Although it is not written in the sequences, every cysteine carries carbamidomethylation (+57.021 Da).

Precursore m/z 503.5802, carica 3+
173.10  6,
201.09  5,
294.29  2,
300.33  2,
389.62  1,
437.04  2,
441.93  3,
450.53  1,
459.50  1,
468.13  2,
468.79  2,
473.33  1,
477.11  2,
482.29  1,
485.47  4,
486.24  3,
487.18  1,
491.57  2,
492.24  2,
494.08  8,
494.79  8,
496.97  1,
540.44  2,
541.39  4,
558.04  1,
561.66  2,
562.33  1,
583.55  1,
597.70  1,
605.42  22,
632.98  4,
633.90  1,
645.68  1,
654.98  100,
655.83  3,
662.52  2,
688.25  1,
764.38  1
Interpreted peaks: a2 at 173.10, b2 at 201.09, y10 2+ at 605.42, y11 2+ at 654.98
Possible peptides:
* SLVSVTECDNKEK: 90%
Theoretical neutral mass: 1507.7188 Da | Mass error: -0.0 ppm | Explained intensity: 64% | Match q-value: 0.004 | Specificity: one end was not made by the enzyme | Residues the ladder does not order: S1-L2, S4-K13

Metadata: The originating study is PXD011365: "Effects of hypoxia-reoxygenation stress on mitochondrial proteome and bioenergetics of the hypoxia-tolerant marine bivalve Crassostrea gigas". Sample species: Magallana gigas. The enzyme used for digestion was trypsin. MS2 resolution: low (0.5 m/z tolerance).